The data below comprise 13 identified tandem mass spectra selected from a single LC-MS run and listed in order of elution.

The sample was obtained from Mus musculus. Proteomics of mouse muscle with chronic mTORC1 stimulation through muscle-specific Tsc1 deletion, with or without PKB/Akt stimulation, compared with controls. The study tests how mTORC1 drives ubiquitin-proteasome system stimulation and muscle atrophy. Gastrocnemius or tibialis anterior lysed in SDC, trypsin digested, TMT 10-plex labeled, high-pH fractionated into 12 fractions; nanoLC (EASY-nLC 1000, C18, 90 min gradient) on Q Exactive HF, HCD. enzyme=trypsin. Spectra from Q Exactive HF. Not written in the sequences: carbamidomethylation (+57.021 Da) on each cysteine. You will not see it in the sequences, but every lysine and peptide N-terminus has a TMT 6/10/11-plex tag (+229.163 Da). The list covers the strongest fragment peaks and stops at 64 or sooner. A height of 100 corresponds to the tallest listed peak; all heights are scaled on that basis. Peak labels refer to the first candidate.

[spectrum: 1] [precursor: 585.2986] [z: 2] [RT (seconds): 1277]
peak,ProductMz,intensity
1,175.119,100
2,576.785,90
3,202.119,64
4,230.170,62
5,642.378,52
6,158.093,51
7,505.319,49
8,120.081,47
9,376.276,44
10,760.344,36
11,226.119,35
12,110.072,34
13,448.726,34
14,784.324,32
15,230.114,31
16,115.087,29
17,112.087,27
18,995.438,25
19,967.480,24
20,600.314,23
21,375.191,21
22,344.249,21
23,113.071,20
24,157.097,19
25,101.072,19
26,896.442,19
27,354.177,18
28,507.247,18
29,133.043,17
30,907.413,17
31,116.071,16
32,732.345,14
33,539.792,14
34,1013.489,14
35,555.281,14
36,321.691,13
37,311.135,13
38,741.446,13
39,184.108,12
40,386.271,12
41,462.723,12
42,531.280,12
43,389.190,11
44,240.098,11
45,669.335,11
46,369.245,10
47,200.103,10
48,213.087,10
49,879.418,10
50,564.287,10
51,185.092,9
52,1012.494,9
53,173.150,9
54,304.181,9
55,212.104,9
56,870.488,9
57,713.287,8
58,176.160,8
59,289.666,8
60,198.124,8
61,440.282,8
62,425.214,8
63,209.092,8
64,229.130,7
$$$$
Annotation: y_1 +R at 175.119 | y_5 at 713.287 | y_6 +A at 784.324 | b_1 +R at 386.271 | b_4^2 +ACC at 389.190 | b_5^2 +F at 462.723 | y_1-17 at 158.093 | y_2-17 at 229.130 | b_2-17 at 440.282 | b_3-17 at 600.314 | b_4-17 at 760.344 | b_5-17 at 907.413 | p-17^2 at 576.785 | immonium R-17 at 112.087 | immonium F at 120.081 | immonium C(cam) at 133.043 | intact tag at 230.170
Proposed sequence: RACCFAR
Match confidence: very strong
Monoisotopic mass: 1168.5797 Da; Cleavages seen: 5 of 6; Measured neutral mass: 1168.583 Da

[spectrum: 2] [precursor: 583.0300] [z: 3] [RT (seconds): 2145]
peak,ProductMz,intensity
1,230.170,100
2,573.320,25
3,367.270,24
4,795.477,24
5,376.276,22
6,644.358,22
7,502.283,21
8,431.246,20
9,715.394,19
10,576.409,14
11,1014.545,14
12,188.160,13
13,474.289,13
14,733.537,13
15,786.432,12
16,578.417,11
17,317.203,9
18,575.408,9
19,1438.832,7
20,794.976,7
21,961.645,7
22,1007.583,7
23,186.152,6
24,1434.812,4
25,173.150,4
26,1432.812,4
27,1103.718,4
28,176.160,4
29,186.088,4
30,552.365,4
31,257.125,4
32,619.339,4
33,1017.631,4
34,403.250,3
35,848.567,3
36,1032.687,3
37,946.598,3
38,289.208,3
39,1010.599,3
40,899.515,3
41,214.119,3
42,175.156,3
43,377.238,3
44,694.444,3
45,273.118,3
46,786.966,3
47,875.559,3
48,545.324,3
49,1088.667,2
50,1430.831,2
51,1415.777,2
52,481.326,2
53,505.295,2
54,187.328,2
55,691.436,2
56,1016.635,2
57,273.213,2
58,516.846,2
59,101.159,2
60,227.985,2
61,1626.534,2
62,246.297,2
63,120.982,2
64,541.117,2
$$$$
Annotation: y_1 +K at 376.276 | y_2 +K at 733.537 | y_2^2 at 367.270 | y_3 +D at 848.567 | y_4 +L at 961.645 | y_4^2 at 481.326 | y_5 +A at 1032.687 | y_5^2 at 516.846 | y_6 +A at 1103.718 | y_6^2 at 552.365 | b_1 +S at 317.203 | b_2 +N at 431.246 | b_3 +A at 502.283 | b_4 +A at 573.320 | b_5 +A at 644.358 | b_6 +A at 715.394 | b_7 +A at 786.432 | b_8 +L at 899.515 | b_9 +D at 1014.545 | a_1 at 289.208 | a_2 at 403.250 | a_3 at 474.289 | a_4 at 545.324 | int(NA) at 186.088 | int(AAA) at 214.119 | int(NAA) at 257.125 | intact tag at 230.170
Proposed sequence: SNAAAAALDKK
Match confidence: very strong
Monoisotopic mass: 1746.0608 Da; Cleavages seen: 10 of 10; Measured neutral mass: 1746.068 Da

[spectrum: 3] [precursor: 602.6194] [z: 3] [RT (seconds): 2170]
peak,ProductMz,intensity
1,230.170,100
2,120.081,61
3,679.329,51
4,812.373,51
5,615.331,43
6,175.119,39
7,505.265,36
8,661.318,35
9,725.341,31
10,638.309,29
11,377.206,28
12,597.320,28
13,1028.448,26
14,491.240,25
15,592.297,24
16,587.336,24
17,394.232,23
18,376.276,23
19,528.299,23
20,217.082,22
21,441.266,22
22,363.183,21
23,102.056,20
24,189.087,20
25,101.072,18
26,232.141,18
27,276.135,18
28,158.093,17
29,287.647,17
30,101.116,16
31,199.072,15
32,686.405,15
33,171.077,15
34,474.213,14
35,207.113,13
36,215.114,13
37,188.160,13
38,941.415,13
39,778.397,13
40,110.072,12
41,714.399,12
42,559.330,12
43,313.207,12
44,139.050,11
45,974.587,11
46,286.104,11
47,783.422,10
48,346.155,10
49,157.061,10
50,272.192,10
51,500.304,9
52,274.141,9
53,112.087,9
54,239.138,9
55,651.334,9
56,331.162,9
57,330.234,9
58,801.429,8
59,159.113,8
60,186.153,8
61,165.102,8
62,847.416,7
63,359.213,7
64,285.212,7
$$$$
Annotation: y_1 +R at 175.119 | y_2 +G at 232.141 | y_3 +M at 363.183 | y_4 +Q at 491.240 | y_5 +F at 638.309 | y_6 +S at 725.341 | y_7 +S at 812.373 | y_8 +E at 941.415 | y_9 +S at 1028.448 | b_1 +M[+15.9949] at 377.206 | b_2 +Q at 505.265 | b_3 +S at 592.297 | b_4 +S at 679.329 | b_5 +V at 778.397 | y_1-17 at 158.093 | y_2-17 at 215.114 | y_3-17 at 346.155 | y_4-17 at 474.213 | b_2-64 at 441.266 | b_3-64 at 528.299 | b_4-64 at 615.331 | b_4-18 at 661.318 | b_5-64 at 714.399 | b_6-64 at 801.429 | b_6-18 at 847.416 | a_4 at 651.334 | int(SE-28) at 189.087 | int(SE-18) at 199.072 | int(SE) at 217.082 | int(SSV) at 274.141 | int(FQ) at 276.135 | immonium Q at 101.072 | immonium E at 102.056 | immonium R-17 at 112.087 | immonium F at 120.081 | intact tag at 230.170
Proposed sequence: M[+15.9949]QSSVSESSFQMGR
Match confidence: very strong
Monoisotopic mass: 1804.8287 Da; Cleavages seen: 13 of 13; Measured neutral mass: 1804.836 Da

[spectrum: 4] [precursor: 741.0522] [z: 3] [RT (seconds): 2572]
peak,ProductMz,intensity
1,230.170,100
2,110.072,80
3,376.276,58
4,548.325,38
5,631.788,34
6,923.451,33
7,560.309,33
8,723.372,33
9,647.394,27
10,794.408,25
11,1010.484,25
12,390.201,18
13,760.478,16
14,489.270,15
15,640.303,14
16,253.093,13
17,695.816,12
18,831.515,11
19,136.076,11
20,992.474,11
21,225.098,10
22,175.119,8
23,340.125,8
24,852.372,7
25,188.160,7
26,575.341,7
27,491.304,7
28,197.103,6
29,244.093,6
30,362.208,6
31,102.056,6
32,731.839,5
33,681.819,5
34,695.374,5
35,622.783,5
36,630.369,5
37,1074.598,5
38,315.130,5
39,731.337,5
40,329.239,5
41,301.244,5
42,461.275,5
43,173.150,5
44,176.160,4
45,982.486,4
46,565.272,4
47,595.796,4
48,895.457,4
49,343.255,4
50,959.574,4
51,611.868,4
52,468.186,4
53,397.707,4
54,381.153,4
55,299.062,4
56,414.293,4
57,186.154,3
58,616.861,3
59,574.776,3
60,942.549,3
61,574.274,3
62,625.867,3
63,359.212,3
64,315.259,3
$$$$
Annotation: y_1 +K at 376.276 | y_2 +D at 491.304 | y_3 +G at 548.325 | y_4 +V at 647.394 | y_5 +L at 760.478 | y_6 +A at 831.515 | y_7 +Q at 959.574 | y_8 +D at 1074.598 | b_1 +C at 390.201 | b_2 +V at 489.270 | b_3 +A at 560.309 | b_4 +Y at 723.372 | b_5 +A at 794.408 | b_6 +E at 923.451 | b_7 +S at 1010.484 | b_8^2 +H at 574.274 | b_9^2 +D at 631.788 | b_10^2 +Q at 695.816 | b_11^2 +A at 731.337 | y_4-17 at 630.369 | y_7-17 at 942.549 | b_7-18 at 992.474 | b_8-18^2 at 565.272 | b_9-18^2 at 622.783 | a_1 at 362.208 | a_2 at 461.275 | a_4 at 695.374 | a_6 at 895.457 | a_7 at 982.486 | int(SH-28) at 197.103 | int(SH) at 225.098 | int(DQ) at 244.093 | int(HD) at 253.093 | int(DQA) at 315.130 | int(SHD) at 340.125 | int(HDQ) at 381.153 | int(SHDQ) at 468.186 | immonium E at 102.056 | immonium H at 110.072 | immonium Y at 136.076 | intact tag at 230.170 | b_8^2 13C at 574.776 | b_11^2 13C at 731.839
Proposed sequence: CVAYAESHDQALVGDK
Match confidence: very strong
Monoisotopic mass: 2220.1251 Da; Cleavages seen: 15 of 15; Measured neutral mass: 2220.135 Da

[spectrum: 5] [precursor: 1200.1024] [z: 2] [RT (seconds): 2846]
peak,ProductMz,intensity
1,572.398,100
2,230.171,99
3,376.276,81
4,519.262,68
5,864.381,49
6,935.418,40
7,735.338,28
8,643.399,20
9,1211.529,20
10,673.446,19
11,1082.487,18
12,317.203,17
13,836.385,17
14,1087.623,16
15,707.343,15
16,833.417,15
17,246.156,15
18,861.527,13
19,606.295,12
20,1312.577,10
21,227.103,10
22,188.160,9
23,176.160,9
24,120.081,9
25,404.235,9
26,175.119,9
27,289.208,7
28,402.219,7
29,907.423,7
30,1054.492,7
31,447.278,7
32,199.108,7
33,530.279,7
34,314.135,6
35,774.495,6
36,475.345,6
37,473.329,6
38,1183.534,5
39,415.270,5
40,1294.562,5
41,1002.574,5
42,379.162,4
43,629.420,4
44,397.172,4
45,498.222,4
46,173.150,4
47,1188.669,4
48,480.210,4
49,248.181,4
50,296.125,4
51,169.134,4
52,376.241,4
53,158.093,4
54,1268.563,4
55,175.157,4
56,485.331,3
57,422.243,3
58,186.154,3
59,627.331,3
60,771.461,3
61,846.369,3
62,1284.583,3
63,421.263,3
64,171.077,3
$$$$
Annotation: y_1 +K at 376.276 | y_2 +V at 475.345 | y_3 +P at 572.398 | y_4 +T at 673.446 | y_5 +T at 774.495 | y_6 +S at 861.527 | y_8 +PE at 1087.623 | y_9 +T at 1188.669 | b_1 +S at 317.203 | b_2 +S at 404.235 | b_3 +D at 519.262 | b_4 +S at 606.295 | b_5 +E at 735.338 | b_6 +E at 864.381 | b_7 +A at 935.418 | b_8 +F at 1082.487 | b_9 +E at 1211.529 | b_10 +T at 1312.577 | b_6-18 at 846.369 | b_10-18 at 1294.562 | a_1 at 289.208 | a_2 at 376.241 | a_5 at 707.343 | a_6 at 836.385 | a_7 at 907.423 | a_8 at 1054.492 | a_9 at 1183.534 | a_10 at 1284.583 | int(TP) at 199.108 | int(PE) at 227.103 | int(PES-18) at 296.125 | int(PES) at 314.135 | immonium F at 120.081 | intact tag at 230.171
Proposed sequence: SSDSEEAFETPESTTPVK
Match confidence: very strong
Monoisotopic mass: 2398.1793 Da; Cleavages seen: 16 of 17; Measured neutral mass: 2398.190 Da

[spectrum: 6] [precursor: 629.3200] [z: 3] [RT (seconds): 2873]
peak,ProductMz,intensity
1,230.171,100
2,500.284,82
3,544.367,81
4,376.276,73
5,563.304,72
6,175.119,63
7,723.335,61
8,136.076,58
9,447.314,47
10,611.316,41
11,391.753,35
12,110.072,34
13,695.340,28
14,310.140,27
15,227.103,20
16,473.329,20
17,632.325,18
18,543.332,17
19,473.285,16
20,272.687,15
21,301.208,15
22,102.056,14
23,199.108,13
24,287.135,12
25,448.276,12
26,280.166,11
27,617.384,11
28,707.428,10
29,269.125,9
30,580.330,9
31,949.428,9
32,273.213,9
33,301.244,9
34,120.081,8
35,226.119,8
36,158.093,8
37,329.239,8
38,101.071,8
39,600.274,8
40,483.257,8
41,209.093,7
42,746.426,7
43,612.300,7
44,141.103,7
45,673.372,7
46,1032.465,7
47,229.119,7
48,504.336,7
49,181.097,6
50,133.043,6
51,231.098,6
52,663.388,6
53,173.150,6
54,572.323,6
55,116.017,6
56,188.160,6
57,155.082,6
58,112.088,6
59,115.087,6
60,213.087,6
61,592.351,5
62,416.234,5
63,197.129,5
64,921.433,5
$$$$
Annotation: y_1 +K at 376.276 | y_2 +A at 447.314 | y_3 +P at 544.367 | y_3^2 at 272.687 | y_4 +Y at 707.428 | b_1 +A at 301.208 | b_2 +F at 448.276 | b_3 +D at 563.304 | b_4 +C at 723.335 | b_6 +PE at 949.428 | b_7-18 at 1032.465 | a_1 at 273.213 | a_4 at 695.340 | a_6 at 921.433 | immonium E at 102.056 | immonium F at 120.081 | immonium C(cam) at 133.043 | immonium Y at 136.076 | intact tag at 230.171
Proposed sequence: AFDCPETEYPAK
Match confidence: very strong
Monoisotopic mass: 1884.9333 Da; Cleavages seen: 9 of 11; Measured neutral mass: 1884.938 Da

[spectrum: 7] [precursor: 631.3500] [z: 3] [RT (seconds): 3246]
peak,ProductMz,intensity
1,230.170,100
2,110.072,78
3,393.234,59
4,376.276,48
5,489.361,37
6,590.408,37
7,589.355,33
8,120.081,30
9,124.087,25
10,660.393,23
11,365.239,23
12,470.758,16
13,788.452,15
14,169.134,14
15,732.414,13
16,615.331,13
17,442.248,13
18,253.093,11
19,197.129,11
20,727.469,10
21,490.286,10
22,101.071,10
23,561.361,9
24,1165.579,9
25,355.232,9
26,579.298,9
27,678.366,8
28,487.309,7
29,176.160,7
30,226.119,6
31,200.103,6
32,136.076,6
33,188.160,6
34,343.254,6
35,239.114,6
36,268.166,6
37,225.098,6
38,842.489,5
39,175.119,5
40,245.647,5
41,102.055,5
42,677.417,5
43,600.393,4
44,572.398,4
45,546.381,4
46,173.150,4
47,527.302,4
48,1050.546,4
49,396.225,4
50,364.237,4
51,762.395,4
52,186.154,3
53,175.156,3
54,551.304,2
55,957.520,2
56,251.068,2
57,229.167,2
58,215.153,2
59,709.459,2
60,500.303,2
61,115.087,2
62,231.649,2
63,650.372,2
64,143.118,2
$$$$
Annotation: y_1 +K at 376.276 | y_2 +L at 489.361 | y_3 +T at 590.408 | y_4 +H at 727.469 | y_4^2 at 364.237 | y_5 +D at 842.489 | y_6 +D at 957.520 | b_1 +Y at 393.234 | b_2 +P at 490.286 | b_3 +V at 589.355 | b_4 +A at 660.393 | b_5 +Q at 788.452 | b_7 +FD at 1050.546 | b_8 +D at 1165.579 | y_3-18 at 572.398 | y_4-18 at 709.459 | y_4-18^2 at 355.232 | a_1 at 365.239 | a_3 at 561.361 | int(PV-28) at 169.134 | int(PV) at 197.129 | int(AQ) at 200.103 | int(DH-28) at 225.098 | int(HT) at 239.114 | int(DH) at 253.093 | int(PVA) at 268.166 | int(PVAQ) at 396.225 | immonium Q at 101.071 | immonium H at 110.072 | immonium F at 120.081 | immonium Y at 136.076 | intact tag at 230.170
Proposed sequence: YPVAQFDDHTLK
Match confidence: very strong
Monoisotopic mass: 1891.0245 Da; Cleavages seen: 11 of 11; Measured neutral mass: 1891.028 Da

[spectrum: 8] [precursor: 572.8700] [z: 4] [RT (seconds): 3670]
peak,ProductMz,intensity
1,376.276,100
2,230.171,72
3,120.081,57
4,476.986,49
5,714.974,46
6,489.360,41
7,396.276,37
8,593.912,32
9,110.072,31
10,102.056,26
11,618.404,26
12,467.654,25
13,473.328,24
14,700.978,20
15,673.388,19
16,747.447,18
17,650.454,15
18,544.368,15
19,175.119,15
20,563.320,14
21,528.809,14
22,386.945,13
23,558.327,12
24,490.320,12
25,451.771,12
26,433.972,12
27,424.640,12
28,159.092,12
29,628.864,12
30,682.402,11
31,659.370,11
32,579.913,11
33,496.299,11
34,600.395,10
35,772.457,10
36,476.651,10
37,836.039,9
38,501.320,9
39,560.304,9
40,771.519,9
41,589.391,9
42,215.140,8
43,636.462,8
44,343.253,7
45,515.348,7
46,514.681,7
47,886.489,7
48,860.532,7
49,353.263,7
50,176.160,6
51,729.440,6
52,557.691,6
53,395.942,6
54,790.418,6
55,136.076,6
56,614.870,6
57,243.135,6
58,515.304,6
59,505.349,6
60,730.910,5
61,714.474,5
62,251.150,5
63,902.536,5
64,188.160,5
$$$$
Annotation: y_1 +K at 376.276 | y_2 +L at 489.360 | y_3 +E at 618.404 | y_4 +E at 747.447 | y_5 +L at 860.532 | b_3^3 +KKL at 353.263 | b_4^2 +E at 593.912 | b_4^3 at 396.276 | b_5^2 +L at 650.454 | b_5^3 at 433.972 | b_6^2 +E at 714.974 | b_6^3 at 476.986 | b_7^2 +L at 771.519 | b_7^3 at 514.681 | b_8^2 +E at 836.039 | b_8^3 at 557.691 | y_3-18 at 600.395 | y_4-18 at 729.440 | int(LE-28) at 215.140 | int(LE) at 243.135 | immonium E at 102.056 | intact tag at 230.171
Proposed sequence: KKLELELEELK
Match confidence: strong
Monoisotopic mass: 2287.4538 Da; Cleavages seen: 8 of 10; Measured neutral mass: 2287.451 Da

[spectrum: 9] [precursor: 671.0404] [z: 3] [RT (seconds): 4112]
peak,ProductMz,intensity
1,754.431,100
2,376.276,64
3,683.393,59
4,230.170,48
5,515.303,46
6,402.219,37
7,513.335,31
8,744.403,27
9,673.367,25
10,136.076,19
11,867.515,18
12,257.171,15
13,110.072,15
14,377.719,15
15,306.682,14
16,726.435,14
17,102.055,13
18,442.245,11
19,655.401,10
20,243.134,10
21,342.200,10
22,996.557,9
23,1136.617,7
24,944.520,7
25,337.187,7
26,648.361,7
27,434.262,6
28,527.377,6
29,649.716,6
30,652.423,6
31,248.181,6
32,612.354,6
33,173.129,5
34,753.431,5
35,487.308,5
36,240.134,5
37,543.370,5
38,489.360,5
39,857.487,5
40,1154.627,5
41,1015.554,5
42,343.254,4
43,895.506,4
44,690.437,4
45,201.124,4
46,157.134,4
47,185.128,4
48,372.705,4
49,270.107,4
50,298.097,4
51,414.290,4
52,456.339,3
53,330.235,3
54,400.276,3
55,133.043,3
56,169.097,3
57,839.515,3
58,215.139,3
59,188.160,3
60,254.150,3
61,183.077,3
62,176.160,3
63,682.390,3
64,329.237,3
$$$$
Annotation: y_1 +K at 376.276 | y_2 +H at 513.335 | y_2^2 at 257.171 | y_3 +C at 673.367 | y_3^2 at 337.187 | y_4 +A at 744.403 | y_4^2 at 372.705 | y_5 +I at 857.487 | y_6 +S at 944.520 | y_7 +A at 1015.554 | b_2 +GD at 402.219 | b_3 +L at 515.303 | b_4 +P at 612.354 | b_5 +A at 683.393 | b_6 +A at 754.431 | b_7 +L at 867.515 | b_8 +E at 996.557 | b_10 +AS at 1154.627 | b_10-18 at 1136.617 | a_3 at 487.308 | a_5 at 655.401 | a_6 at 726.435 | a_7 at 839.515 | int(AL-28) at 157.134 | int(PA) at 169.097 | int(SI-28) at 173.129 | int(AL) at 185.128 | int(SI) at 201.124 | int(LE-28) at 215.139 | int(PAA) at 240.134 | int(LE) at 243.134 | int(CH) at 298.097 | immonium E at 102.055 | immonium H at 110.072 | immonium C(cam) at 133.043 | intact tag at 230.170
Proposed sequence: GDLPAALEASIACHK
Match confidence: very strong
Monoisotopic mass: 2010.0974 Da; Cleavages seen: 13 of 14; Measured neutral mass: 2010.099 Da

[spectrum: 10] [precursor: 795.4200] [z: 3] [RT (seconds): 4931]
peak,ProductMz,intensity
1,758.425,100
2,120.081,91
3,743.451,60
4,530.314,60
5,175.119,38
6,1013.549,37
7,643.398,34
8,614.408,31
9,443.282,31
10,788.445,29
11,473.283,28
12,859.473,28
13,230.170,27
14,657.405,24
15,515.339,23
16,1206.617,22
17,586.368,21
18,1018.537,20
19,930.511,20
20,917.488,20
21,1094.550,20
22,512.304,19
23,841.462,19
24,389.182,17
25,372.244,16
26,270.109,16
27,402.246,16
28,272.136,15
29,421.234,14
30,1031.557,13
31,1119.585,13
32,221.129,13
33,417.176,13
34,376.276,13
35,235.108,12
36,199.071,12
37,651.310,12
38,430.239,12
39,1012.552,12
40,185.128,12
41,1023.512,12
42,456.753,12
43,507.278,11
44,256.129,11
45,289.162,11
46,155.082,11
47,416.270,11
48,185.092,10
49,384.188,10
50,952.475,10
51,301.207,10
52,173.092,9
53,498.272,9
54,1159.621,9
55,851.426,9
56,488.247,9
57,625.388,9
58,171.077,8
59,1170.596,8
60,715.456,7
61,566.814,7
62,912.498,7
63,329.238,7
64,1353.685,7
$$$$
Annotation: y_1 +R at 175.119 | y_2 +N at 289.162 | y_3 +L at 402.246 | y_4 +A at 473.283 | y_5 +L at 586.368 | y_6 +A at 657.405 | y_7 +M at 788.445 | y_8 +E at 917.488 | y_9 +T at 1018.537 | y_10 +T at 1119.585 | y_11 +S at 1206.617 | y_12 +F at 1353.685 | b_1 +A at 301.207 | b_2 +A at 372.244 | b_3 +A at 443.282 | b_4 +S at 530.314 | b_5 +L at 643.398 | b_6 +D at 758.425 | b_7 +T at 859.473 | b_8 +A at 930.511 | b_9 +T at 1031.557 | y_2-17 at 272.136 | b_4-18 at 512.304 | b_5-18 at 625.388 | b_7-18 at 841.462 | b_8-18 at 912.498 | b_9-18 at 1013.549 | int(TA-18) at 155.082 | int(TA) at 173.092 | int(AL) at 185.128 | int(FS) at 235.108 | immonium F at 120.081 | intact tag at 230.170
Proposed sequence: AAASLDTATFSTTEMALALNR
Match confidence: very strong
Monoisotopic mass: 2383.2256 Da; Cleavages seen: 20 of 20; Measured neutral mass: 2383.238 Da

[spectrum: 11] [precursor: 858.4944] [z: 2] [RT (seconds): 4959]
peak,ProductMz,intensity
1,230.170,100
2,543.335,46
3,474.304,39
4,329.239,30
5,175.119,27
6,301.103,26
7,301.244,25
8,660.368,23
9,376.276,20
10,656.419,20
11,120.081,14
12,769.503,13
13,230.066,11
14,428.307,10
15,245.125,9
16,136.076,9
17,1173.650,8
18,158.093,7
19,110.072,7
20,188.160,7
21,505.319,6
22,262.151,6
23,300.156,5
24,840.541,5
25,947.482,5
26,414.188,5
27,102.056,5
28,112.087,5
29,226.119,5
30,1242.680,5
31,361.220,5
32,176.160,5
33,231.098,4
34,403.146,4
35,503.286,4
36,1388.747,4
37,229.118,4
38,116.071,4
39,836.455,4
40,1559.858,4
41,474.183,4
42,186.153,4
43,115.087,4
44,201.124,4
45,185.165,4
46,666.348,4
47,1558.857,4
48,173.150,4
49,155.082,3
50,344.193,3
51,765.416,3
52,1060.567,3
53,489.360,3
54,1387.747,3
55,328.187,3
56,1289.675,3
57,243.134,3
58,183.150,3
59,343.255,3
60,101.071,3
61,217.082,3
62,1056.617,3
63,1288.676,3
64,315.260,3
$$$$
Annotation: y_1 +R at 175.119 | y_2 +S at 262.151 | y_3 +V at 361.220 | y_4 +I at 474.304 | y_6 +AD at 660.368 | y_9 +ATD at 947.482 | y_10 +L at 1060.567 | y_11 +L at 1173.650 | y_12 +D at 1288.676 | y_13 +V at 1387.747 | b_1 +V at 329.239 | b_2 +V at 428.307 | b_3 +D at 543.335 | b_4 +L at 656.419 | b_5 +L at 769.503 | b_6 +A at 840.541 | b_8 +TD at 1056.617 | b_10 +AD at 1242.680 | y_1-17 at 158.093 | y_2-17 at 245.125 | y_3-17 at 344.193 | a_1 at 301.244 | int(DL-28) at 201.124 | int(TD) at 217.082 | int(DL) at 229.118 | int(ADI) at 300.156 | int(VDL) at 328.187 | int(TDAD) at 403.146 | immonium R-17 at 112.087 | intact tag at 230.170 | y_12 13C at 1289.675 | y_13 13C at 1388.747
Proposed sequence: VVDLLATDADIVSR
Match confidence: very strong
Monoisotopic mass: 1714.9668 Da; Cleavages seen: 11 of 13; Measured neutral mass: 1714.974 Da

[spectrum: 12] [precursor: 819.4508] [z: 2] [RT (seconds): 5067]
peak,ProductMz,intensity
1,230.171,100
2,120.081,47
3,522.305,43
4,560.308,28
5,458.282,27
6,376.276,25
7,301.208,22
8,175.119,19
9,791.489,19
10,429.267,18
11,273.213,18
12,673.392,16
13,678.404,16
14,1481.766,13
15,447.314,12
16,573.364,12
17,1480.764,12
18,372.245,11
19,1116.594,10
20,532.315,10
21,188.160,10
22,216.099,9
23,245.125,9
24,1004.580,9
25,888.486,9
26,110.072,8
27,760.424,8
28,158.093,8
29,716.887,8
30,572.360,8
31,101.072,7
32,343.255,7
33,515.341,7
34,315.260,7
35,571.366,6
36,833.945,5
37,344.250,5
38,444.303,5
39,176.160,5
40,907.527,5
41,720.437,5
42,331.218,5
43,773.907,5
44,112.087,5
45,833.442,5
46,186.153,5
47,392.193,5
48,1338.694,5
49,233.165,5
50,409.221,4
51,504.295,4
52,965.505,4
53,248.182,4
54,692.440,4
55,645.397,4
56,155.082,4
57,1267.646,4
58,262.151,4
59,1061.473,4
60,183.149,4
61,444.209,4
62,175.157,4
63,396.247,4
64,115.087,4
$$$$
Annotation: y_1 +R at 175.119 | y_2 +S at 262.151 | y_3 +F at 409.221 | y_4 +L at 522.305 | y_8 at 965.505 | b_1 +A at 301.208 | b_2 +A at 372.245 | b_3 +G at 429.267 | b_4 +M at 560.308 | b_5 +L at 673.392 | b_6 +S at 760.424 | b_7 +Q at 888.486 | b_9 +LD at 1116.594 | y_1-17 at 158.093 | y_2-17 at 245.125 | y_3-17 at 392.193 | y_4-18 at 504.295 | a_1 at 273.213 | a_2 at 344.250 | a_4 at 532.315 | a_5 at 645.397 | int(SQ) at 216.099 | int(SQLD) at 444.209 | immonium Q at 101.072 | immonium R-17 at 112.087 | immonium F at 120.081 | intact tag at 230.171
Proposed sequence: AAGMLSQLDLFSR
Match confidence: very strong
Monoisotopic mass: 1636.8810 Da; Cleavages seen: 11 of 12; Measured neutral mass: 1636.887 Da

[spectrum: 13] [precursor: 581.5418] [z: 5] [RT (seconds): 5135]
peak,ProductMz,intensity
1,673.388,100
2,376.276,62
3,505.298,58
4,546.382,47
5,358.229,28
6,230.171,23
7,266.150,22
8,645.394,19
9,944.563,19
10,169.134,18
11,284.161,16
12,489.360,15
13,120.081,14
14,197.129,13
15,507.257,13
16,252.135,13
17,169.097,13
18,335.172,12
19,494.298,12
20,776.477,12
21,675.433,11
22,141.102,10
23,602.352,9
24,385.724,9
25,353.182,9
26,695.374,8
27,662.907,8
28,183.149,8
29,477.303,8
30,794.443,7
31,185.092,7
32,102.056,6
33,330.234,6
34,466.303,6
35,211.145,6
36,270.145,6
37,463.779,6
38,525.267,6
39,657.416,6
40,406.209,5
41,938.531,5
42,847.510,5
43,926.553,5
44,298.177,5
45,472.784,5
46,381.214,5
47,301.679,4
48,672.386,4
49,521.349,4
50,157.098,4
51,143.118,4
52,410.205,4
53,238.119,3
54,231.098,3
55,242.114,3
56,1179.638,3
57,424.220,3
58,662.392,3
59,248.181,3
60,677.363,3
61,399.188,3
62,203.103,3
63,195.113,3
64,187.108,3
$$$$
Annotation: y_1 +K at 376.276 | y_2 +L at 489.360 | y_3 +G at 546.382 | y_5 +TE at 776.477 | y_6 +A at 847.510 | y_7 +P at 944.563 | y_7^2 at 472.784 | b_1 +Q at 358.229 | b_2 +F at 505.298 | b_3 +P at 602.352 | b_4 +A at 673.388 | b_7 +PPA at 938.531 | y_4-18 at 657.416 | y_7-18 at 926.553 | y_7-18^2 at 463.779 | y_11-17^2 at 662.392 | b_10-18 at 1179.638 | a_1 at 330.234 | a_2 at 477.303 | a_4 at 645.394 | int(PA-28) at 141.102 | int(GV) at 157.098 | int(PA) at 169.097 | int(VP-28) at 169.134 | int(PL-28) at 183.149 | int(SP) at 185.092 | int(VS) at 187.108 | int(PP) at 195.113 | int(VP) at 197.129 | int(TE-28) at 203.103 | int(PL) at 211.145 | int(TE) at 231.098 | int(PAT-18) at 252.135 | int(PAP) at 266.150 | int(PAT) at 270.145 | int(PVS) at 284.161 | int(SPL) at 298.177 | int(PPAS) at 353.182 | int(PVSP) at 381.214 | int(PATE) at 399.188 | int(PPASA) at 424.220 | int(PVSPL) at 494.298 | int(PPASAT) at 525.267 | immonium E at 102.056 | immonium F at 120.081 | intact tag at 230.171
Proposed sequence: QFPAPPASATLGVPVSPLPATEGLK
Match confidence: very strong
Monoisotopic mass: 2902.6574 Da; Cleavages seen: 11 of 24; Measured neutral mass: 2902.673 Da